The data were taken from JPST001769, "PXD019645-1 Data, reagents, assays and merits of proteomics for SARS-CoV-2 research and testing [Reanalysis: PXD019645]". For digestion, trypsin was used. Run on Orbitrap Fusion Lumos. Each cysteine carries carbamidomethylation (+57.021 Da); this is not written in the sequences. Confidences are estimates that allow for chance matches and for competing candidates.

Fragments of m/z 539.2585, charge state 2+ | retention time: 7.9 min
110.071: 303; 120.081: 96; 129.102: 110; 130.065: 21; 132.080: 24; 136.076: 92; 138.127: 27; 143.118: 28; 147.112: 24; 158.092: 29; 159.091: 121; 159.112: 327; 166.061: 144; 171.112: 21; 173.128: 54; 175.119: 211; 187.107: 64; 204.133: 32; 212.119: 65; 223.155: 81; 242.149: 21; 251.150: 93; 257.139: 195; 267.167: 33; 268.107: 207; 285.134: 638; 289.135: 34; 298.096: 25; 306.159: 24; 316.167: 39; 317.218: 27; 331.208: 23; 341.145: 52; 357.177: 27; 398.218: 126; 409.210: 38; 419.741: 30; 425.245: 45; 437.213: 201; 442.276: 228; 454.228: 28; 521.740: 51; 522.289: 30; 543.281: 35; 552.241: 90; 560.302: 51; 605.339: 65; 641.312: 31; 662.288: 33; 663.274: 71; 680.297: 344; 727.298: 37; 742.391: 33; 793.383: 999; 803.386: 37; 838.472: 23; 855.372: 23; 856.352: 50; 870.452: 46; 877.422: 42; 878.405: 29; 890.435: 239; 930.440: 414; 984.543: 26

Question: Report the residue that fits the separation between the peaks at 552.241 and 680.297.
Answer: The observed gap, 128.056, agrees with the residue mass of glutamine (Q), 128.059.

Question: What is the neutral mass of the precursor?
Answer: 1076.502 Da, which is the difference m/z − 1.00728 multiplied by 2.

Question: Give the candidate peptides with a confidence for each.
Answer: FHLQDFDR [0.99]

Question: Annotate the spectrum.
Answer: 110.07 -> imm(H), 120.08 -> imm(F), 158.09 -> y1-NH3, 175.12 -> y1, 223.16 -> internal HL-CO, 242.15 -> internal LQ, 251.15 -> internal HL, 257.14 -> a2, 268.11 -> y4-NH3 2+, 285.13 -> b2, 357.18 -> internal LQD, 398.22 -> b3, 437.21 -> y3, 552.24 -> y4, 662.29 -> y5-H2O, 663.27 -> y5-NH3, 680.30 -> y5, 793.38 -> y6, 930.44 -> y7

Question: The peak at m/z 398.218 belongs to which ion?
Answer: The peak at m/z 398.218 is the ion b3, which here means the first 3 residues (FHL), charge 1+.